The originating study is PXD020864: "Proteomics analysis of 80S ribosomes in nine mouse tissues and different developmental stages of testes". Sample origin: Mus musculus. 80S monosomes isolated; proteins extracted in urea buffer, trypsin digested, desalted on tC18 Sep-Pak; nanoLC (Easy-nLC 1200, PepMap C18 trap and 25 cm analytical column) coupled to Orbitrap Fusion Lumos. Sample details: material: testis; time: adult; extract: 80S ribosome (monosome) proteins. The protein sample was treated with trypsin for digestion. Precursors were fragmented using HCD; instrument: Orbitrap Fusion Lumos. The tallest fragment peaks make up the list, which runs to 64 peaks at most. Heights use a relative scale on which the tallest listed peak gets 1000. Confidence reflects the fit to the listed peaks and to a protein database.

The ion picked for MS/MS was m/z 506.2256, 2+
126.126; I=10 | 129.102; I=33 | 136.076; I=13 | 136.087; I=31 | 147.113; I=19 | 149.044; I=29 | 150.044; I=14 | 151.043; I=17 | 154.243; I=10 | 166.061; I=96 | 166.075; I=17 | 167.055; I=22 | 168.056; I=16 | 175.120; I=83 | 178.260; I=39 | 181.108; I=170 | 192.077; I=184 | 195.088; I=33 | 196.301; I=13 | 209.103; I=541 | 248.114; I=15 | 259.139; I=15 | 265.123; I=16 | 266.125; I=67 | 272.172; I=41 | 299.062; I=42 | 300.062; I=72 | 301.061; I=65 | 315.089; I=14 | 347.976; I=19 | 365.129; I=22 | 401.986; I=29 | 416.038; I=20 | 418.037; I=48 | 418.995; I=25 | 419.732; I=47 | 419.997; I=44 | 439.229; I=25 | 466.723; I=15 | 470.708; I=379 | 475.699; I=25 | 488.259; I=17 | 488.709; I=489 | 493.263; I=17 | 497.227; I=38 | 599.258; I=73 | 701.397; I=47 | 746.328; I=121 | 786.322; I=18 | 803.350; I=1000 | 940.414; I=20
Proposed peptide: AHGFC[Carbamidomethyl]YTR
Reliability: 0.99
Mods: carbamidomethylation on C5
Share of listed intensity explained: 61%
Bond coverage: 6 of 7
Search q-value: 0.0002
Order not shown by the fragments: Y6-T7
Fragment assignments: immonium Y at 136.076, y1 at 175.120, a2 at 181.108, internal HG at 195.088, b2 at 209.103, b3-H2O at 248.114, y2-NH3 at 259.139, b3 at 266.125, internal GFC[Carbamidomethyl] at 365.129, y3 at 439.229, y7++ at 470.708, y4 at 599.258, y5 at 746.328, y6-NH3 at 786.322, y6 at 803.350, y7 at 940.414